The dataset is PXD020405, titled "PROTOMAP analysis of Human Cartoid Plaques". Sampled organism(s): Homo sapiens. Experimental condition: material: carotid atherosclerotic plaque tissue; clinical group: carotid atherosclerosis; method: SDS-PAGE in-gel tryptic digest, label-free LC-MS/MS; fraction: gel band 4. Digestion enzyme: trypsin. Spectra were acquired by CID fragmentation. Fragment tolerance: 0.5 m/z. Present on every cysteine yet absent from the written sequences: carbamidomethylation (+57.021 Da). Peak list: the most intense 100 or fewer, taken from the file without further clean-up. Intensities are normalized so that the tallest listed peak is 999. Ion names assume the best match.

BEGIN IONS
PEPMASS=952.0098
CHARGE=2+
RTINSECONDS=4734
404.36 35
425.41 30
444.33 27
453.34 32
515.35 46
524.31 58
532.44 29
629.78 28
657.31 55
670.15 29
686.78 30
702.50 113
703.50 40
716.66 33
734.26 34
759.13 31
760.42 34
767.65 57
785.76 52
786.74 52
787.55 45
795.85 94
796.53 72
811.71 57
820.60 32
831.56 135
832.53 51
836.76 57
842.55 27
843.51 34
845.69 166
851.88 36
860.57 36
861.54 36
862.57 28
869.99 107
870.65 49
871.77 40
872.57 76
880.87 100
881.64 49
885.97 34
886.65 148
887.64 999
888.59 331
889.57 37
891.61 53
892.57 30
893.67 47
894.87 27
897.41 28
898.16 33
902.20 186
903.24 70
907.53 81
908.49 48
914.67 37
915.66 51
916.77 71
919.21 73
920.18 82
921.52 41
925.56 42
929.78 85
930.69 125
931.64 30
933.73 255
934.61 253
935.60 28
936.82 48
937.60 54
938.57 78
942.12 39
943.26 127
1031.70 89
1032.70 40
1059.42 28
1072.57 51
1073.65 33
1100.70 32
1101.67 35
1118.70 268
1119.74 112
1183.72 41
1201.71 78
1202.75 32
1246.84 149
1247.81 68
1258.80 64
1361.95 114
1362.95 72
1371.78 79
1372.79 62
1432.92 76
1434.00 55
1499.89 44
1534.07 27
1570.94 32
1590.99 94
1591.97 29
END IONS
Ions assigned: 404.36 y4, 532.44 y5, 702.50 y7, 831.56 y8, 930.69 y9, 1031.70 y10, 1118.70 y11, 1246.84 y12, 1361.95 y13, 1432.92 y14, 1590.99 y16, 845.69 y17++, 872.57 b10, 1201.71 b13, 1258.80 b14, 1371.78 b15, 1499.89 b16, 1570.94 b17, 515.35 y5-NH3, 1100.70 y11-H2O, 1101.67 y11-NH3, 453.34 b6-H2O, 524.31 b7-H2O, 1183.72 b13-H2O, 943.26 p-H2O++, 703.50 y7 iso1, 832.53 y8 iso1, 931.64 y9 iso1, 1032.70 y10 iso1, 1119.74 y11 iso1, 1202.75 b13 iso1, 1247.81 y12 iso1, 1362.95 y13 iso1, 1372.79 b15 iso1, 1434.00 y14 iso1, 1591.97 y16 iso1
Candidate sequences:
- AAAVGTAN(deam)KSTVEGIQASVK, probability 0.99
Modified residues: deamidation on N8; Molecular formula: C80H139N23O30; Precursor error: -0.4 ppm; Matched intensity: 36%; From protein: Vinculin (VCL, P18206); Location: 647-666; Organism: Homo sapiens; Measured neutral mass: 1902.005 Da